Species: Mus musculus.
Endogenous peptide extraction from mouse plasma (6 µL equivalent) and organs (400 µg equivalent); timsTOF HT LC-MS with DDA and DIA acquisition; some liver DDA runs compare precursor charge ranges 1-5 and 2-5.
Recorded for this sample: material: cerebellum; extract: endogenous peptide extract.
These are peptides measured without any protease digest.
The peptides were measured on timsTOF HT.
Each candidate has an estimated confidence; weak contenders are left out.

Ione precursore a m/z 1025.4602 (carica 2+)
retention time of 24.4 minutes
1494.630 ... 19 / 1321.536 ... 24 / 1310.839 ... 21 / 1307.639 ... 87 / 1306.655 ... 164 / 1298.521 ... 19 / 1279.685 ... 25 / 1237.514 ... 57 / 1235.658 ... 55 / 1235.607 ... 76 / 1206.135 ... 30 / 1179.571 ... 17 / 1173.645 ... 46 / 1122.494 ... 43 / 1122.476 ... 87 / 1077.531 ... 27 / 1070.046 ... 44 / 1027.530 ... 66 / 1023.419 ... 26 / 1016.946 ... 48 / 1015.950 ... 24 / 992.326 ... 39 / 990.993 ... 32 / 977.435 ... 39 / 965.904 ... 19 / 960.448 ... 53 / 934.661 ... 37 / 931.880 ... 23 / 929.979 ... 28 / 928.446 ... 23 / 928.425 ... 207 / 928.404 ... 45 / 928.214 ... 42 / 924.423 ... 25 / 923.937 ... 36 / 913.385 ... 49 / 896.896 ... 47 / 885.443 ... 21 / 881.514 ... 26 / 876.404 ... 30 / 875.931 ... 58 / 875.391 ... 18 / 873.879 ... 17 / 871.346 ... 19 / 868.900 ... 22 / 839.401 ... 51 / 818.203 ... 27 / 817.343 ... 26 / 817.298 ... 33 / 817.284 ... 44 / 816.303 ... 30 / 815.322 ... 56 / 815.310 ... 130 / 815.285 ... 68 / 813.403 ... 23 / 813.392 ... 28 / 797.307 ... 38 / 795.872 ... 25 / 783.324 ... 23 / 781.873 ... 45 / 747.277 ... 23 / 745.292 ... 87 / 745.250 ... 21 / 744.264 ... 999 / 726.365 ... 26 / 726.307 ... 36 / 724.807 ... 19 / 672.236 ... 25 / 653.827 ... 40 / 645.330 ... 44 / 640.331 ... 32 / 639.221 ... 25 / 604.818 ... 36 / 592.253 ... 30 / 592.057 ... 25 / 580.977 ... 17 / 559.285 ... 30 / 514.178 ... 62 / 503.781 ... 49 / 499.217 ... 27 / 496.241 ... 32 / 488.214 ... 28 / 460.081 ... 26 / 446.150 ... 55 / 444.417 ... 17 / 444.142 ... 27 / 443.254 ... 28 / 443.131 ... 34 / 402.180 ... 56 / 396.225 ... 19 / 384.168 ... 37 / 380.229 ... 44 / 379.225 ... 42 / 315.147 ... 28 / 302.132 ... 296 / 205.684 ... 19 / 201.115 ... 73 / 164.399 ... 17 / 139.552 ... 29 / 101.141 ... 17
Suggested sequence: AWGSPRASDPPLAPDDDPDA
Posterior probability: 99%
Modifications: none
Explained intensity: 48%
Bonds covered: 10 of 19
From protein: ProSAAS (Pcsk1n, Q9QXV0)
Protein's organism: Mus musculus
Neutral mass: 2048.906 Da
Peaks accounted for:
y3	302.132
y7	744.264
y8	815.310
y9	928.404
y11	1122.494
y12	1237.514
y18++	896.896
b3	315.147
b4	402.180
b7	726.365
b8	813.403
b9	928.425
b12	1235.607
b13	1306.655
b13++	653.827
y5-H2O	514.178
y8-H2O	797.307
b4-H2O	384.168
b13-NH3++	645.330
precursor-NH3++	1016.946